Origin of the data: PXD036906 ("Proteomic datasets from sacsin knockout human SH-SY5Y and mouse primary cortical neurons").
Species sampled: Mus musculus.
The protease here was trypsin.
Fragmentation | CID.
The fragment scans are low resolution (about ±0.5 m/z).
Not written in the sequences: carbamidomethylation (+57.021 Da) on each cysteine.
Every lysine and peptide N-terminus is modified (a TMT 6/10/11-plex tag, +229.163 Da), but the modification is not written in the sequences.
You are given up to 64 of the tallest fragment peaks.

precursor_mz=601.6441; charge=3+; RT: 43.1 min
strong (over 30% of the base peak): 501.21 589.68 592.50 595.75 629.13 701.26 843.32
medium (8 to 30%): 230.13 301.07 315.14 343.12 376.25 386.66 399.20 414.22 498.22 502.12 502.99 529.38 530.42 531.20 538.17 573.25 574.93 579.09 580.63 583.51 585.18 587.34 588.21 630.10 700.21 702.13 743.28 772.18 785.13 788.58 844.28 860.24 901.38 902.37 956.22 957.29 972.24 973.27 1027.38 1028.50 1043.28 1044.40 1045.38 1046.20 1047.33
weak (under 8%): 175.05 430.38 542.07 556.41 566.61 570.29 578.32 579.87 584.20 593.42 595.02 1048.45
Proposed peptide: LAQSNGW[Dioxidation]GVMVSHR, fairly high, 90%
Molecular formula: C74[13C]4H124N23[15N]O23S
Calculated monoisotopic mass: 1801.9096 Da
Precursor mass error: +0.5 ppm
Order not fixed by the main ion series: Q3-N5, G6-G8, S12-H13
Fragment ions: precursor-H2O^3+ at 595.75, y5 at 629.13, y3 at 399.20, b8^2+ at 538.17, y4 at 498.22, b2 at 414.22, b8-H2O^2+ at 529.38, y5 13C at 630.10, b5 at 743.28, b1 at 343.12, y1 at 175.05